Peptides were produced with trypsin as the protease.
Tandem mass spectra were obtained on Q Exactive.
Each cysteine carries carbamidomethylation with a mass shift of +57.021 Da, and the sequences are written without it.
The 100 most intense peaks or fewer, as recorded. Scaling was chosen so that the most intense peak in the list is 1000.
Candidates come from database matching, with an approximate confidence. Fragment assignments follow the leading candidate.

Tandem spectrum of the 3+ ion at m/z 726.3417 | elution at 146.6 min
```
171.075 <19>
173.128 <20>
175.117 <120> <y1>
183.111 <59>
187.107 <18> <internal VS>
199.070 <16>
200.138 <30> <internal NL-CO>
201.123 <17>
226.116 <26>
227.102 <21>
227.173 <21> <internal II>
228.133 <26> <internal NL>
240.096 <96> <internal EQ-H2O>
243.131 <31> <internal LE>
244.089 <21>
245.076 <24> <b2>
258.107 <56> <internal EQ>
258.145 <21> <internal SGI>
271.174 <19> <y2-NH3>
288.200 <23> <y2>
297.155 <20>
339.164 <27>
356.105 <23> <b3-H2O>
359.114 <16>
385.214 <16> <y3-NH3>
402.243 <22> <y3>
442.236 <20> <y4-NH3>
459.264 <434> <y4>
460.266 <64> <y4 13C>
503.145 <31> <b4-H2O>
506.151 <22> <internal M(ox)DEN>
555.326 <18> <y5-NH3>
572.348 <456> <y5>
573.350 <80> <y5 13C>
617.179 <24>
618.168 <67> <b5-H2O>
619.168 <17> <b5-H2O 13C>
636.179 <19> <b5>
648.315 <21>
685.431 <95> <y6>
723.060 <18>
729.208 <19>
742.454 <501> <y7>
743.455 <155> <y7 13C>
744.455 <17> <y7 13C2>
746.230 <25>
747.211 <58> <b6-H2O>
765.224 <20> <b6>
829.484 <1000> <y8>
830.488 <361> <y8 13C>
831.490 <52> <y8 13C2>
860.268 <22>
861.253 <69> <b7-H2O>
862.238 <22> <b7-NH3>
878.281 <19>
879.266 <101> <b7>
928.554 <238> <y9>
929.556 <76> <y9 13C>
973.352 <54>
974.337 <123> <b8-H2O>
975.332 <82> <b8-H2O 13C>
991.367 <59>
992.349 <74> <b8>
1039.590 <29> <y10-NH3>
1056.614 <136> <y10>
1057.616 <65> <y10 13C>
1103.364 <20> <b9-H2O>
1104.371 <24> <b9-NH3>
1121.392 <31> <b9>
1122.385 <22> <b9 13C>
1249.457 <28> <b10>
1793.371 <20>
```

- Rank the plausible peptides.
  EN(deam)EM(ox)DENLEQVSGIIGNLR
How sure: probable, 95%

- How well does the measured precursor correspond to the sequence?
  Calculation gives m/z 726.3391, hence an error of +3.6 ppm.